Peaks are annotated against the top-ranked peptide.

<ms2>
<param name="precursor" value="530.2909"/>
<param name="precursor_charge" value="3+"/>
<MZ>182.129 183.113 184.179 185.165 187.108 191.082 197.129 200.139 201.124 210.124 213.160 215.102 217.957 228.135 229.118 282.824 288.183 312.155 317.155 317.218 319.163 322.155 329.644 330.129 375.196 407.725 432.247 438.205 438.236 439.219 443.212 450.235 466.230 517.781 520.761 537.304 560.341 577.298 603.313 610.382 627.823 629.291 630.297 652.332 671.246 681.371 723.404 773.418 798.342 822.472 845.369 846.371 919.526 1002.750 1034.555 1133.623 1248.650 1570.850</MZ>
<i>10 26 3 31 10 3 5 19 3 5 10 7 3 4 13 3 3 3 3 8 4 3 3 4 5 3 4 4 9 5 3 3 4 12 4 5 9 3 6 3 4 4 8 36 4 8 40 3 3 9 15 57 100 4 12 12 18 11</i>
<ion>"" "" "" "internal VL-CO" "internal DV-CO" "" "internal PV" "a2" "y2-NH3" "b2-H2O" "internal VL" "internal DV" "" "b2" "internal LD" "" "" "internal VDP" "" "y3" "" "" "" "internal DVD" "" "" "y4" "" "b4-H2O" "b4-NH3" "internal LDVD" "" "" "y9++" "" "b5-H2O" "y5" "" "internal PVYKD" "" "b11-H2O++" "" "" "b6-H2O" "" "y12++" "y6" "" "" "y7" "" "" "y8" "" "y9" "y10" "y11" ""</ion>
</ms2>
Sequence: QVLDVDPVYKDVAK (near certain)
Modified residues: none
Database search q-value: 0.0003
Protein: Fatty acid synthase subunit alpha (FAS2, P19097)
Location: 482-495
Residues the ladder does not order: Q1-V2, V12-K14

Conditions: Origin (species): Saccharomyces cerevisiae. Recorded for this sample: material: affinity pull-down eluate. Digest: trypsin. Data acquired on Orbitrap Fusion Lumos. Fragment peaks have been charge-reduced to 1+ wherever their charge could be determined.